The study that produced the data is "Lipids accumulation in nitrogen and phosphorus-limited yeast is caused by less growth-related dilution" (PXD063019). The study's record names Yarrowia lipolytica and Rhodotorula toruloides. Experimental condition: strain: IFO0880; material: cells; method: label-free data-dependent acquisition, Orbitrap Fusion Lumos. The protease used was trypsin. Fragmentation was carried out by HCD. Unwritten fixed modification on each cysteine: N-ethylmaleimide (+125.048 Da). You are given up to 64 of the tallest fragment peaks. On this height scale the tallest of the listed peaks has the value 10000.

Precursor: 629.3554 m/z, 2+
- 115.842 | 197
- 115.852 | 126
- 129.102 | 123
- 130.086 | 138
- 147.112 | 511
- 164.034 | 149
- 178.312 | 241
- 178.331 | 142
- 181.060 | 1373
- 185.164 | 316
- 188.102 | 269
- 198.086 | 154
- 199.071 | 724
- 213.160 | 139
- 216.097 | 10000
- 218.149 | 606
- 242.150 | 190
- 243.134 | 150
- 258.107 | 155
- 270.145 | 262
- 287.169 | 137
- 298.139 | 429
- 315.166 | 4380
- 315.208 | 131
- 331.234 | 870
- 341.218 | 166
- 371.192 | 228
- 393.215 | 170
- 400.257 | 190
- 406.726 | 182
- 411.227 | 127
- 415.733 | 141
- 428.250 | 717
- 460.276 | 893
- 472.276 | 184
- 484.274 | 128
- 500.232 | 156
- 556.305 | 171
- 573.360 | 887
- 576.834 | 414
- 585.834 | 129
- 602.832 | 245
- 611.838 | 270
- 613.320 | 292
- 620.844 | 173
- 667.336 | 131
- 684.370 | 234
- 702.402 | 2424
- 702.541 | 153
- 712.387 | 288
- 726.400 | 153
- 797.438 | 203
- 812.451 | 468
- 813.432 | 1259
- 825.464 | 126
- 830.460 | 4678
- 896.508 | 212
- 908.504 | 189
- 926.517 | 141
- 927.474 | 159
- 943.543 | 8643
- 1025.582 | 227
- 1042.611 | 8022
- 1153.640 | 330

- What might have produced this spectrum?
  1. SQVLQELELAK 0.99

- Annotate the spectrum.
  129.102: y1-H2O, 130.086: y1-NH3, 147.112: y1, 185.164: int(VL-CO), 188.102: a2, 198.086: b2-H2O, 199.071: b2-NH3, 213.160: int(VL), 216.097: b2, 218.149: y2, 242.150: int(LQ), 243.134: int(EL), 258.107: int(QE), 287.169: a3, 298.139: b3-NH3, 315.166: b3, 331.234: y3, 341.218: int(QVL), 371.192: int(LQE), 400.257: a4, 406.726: y7-H2O(2+), 411.227: b4-NH3, 415.733: y7(2+), 428.250: b4, 460.276: y4, 472.276: y8(2+), 484.274: int(LQEL), 500.232: int(QELE), 556.305: b5, 573.360: y5, 576.834: y10-H2O(2+), 585.834: y10(2+), 620.844: prec-NH3(2+), 667.336: b6-H2O, 702.402: y6, 812.451: y7-H2O, 813.432: y7-NH3, 830.460: y7, 926.517: y8-NH3, 927.474: b8, 943.543: y8, 1025.582: y9-NH3, 1042.611: y9, 1153.640: y10-NH3

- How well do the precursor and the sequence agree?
  m/z (calc) = 629.3561; error = -1.1 ppm.